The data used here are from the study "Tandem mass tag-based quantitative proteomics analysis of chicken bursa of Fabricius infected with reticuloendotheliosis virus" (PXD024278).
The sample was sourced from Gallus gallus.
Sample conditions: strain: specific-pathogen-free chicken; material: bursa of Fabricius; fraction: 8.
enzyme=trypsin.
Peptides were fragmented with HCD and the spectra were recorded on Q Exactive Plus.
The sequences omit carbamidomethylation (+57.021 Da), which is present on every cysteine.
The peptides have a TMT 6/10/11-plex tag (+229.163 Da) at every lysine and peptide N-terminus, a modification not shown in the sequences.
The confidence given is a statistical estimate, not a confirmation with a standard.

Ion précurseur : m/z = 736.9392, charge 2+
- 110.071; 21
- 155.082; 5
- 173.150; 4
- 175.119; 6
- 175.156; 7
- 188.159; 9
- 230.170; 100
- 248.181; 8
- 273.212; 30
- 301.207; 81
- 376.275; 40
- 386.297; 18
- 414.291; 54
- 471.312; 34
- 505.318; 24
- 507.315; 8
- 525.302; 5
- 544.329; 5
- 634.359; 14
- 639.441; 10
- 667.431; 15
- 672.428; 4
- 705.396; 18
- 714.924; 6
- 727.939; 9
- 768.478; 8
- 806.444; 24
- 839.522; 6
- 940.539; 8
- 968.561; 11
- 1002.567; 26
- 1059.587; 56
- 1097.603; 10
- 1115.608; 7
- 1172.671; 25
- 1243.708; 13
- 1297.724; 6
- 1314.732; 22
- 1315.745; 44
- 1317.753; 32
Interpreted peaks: 376.275 (y1), 505.318 (y2), 634.359 (y3), 705.396 (y4), 806.444 (y5), 1002.567 (y7), 1059.587 (y8), 1172.671 (y9), 301.207 (b1), 414.291 (b2), 471.312 (b3), 667.431 (b5), 768.478 (b6), 839.522 (b7), 968.561 (b8), 1097.603 (b9), 273.212 (a1), 386.297 (a2), 639.441 (a5), 727.939 (prec-H2O²⁺), 155.082 (internal-GP), 230.170 (whole tag)
Candidate sequences:
  AIGPVTAEEK - near certain
PTMs: only the fixed ones
Theoretical neutral mass: 1471.8652 Da
Intensity explained: 74%
Bond coverage: 8 of 9
Protein match: Pleckstrin homology domain containing A5 (PLEKHA5, A0A8V0YTH6)
Location: 485-494
Order not shown by the fragments: P4-V5